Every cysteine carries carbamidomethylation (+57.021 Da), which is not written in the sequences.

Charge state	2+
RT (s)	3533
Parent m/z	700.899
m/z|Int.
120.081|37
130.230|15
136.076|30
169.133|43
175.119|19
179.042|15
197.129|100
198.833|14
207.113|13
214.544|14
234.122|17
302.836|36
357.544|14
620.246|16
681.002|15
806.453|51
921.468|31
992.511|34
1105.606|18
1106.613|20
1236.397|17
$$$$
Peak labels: y1 = 175.119, y8 = 806.453, y9 = 921.468, y10 = 992.511, y11 = 1105.606, b2 = 197.129, a2 = 169.133, imm. Y = 136.076, y11 isotope = 1106.613
Best match: VPVLAN(+0.98)GIAIYGGR, fairly high
Mods: deamidation on N6 | Calculated mass: 1399.7824 Da | Explained intensity: 61% | Backbone bonds with an ion: 6 of 13 | Protein: Coagulation factor 5/8 type domain-containing protein (PROFUN_04902, A0A2P6NF65) | Organism: Planoprotostelium fungivorum | Precursor neutral mass: 1399.783 Da

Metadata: Proteolysis: trypsin. The instrument in this experiment was Q Exactive HF.